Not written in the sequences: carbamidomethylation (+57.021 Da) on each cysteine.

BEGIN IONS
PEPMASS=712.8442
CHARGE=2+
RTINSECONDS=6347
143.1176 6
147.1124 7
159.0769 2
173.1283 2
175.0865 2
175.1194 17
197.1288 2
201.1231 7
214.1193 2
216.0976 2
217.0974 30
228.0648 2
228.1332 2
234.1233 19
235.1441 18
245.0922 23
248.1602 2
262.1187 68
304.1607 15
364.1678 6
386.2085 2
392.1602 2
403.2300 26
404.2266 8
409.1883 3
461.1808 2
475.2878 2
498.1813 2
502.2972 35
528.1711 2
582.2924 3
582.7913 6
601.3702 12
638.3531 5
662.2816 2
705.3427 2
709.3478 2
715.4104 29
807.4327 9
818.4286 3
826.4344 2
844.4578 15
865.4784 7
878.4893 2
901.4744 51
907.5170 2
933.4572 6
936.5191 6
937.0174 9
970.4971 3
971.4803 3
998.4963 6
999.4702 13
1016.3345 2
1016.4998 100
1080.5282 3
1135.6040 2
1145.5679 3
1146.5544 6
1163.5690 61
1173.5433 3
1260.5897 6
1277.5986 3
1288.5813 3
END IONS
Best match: FNFN[Deamidated]GENVVVER (0.99)
Formula: C63H93N17O21
Share of listed intensity explained: 74%
Backbone bonds with an ion: 11 of 11
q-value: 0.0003
Protein: Electron transfer flavoprotein subunit beta (B9G79_00050, A0A1Z3N3K9)
Location: 147-158
Protein's organism: Bdellovibrio bacteriovorus
Neutral mass: 1423.674 Da
Residues the ladder does not order: none
Ion assignments: 175.1194: y1+; 304.1607: y2+; 403.2300: y3+; 502.2972: y4+; 601.3702: y5+; 715.4104: y6+; 844.4578: y7+; 901.4744: y8+; 1016.4998: y9+; 1163.5690: y10+; 582.2924: y10++; 1277.5986: y11+; 262.1187: b2+; 409.1883: b3+; 386.2085: y3-NH3+; 826.4344: y7-H2O+; 998.4963: y9-H2O+; 999.4702: y9-NH3+; 1145.5679: y10-H2O+; 1146.5544: y10-NH3+; 1260.5897: y11-NH3+; 245.0922: b2-NH3+; 392.1602: b3-NH3+; 234.1233: a2+; 214.1193: internal NV

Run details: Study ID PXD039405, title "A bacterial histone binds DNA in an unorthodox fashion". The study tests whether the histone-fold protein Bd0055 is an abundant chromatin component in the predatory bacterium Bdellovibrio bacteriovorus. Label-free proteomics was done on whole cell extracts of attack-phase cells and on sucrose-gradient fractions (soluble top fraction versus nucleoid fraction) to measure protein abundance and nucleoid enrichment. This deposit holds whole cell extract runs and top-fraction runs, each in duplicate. Recorded for this sample: organism: Bdellovibrio bacteriovorus; material: cells; extract: whole cell extract; method: Q Exactive, HCD, 120 min gradient. Proteolysis: trypsin. Fragmentation used: HCD.